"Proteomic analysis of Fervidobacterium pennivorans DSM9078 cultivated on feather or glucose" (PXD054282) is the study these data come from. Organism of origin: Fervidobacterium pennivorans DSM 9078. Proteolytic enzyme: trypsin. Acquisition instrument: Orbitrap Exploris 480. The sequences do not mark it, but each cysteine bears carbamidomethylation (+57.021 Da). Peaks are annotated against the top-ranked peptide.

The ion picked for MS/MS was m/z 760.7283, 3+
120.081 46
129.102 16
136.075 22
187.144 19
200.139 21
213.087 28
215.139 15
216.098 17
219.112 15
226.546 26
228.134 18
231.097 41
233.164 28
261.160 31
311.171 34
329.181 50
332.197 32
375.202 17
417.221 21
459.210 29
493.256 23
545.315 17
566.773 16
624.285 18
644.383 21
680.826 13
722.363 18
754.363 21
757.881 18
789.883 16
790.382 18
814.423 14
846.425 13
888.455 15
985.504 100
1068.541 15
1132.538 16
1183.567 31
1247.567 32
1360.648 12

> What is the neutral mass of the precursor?
The calculation (m/z − 1.00728) × 3 returns 2279.163 Da.

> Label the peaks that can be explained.
417.221 = y4, 545.315 = y5, 644.383 = y6, 888.455 = y8, 985.504 = y9, 493.256 = y9^2, 1132.538 = y10, 566.773 = y10^2, 1247.567 = y11, 624.285 = y11^2, 1360.648 = y12, 680.826 = y12^2, 754.363 = y13^2, 789.883 = y14^2, 846.425 = y15^2, 215.139 = b2, 329.181 = b3, 1068.541 = y10-CH4SO, 1183.567 = y11-CH4SO, 722.363 = y13-CH4SO^2, 757.881 = y14-CH4SO^2, 814.423 = y15-CH4SO^2, 311.171 = b3-H2O, 187.144 = a2, 200.139 = internal NL-CO, 216.098 = internal TN, 219.112 = internal AF, 228.134 = internal NL, 233.164 = internal LF-CO, 261.160 = internal LF, 332.197 = internal FLA, 375.202 = internal NLF, 120.081 = imm(F), 790.382 = y14^2 isotope

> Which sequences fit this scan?
ITNLFLAFIDM[Oxidation]PEDVKGNAR 99%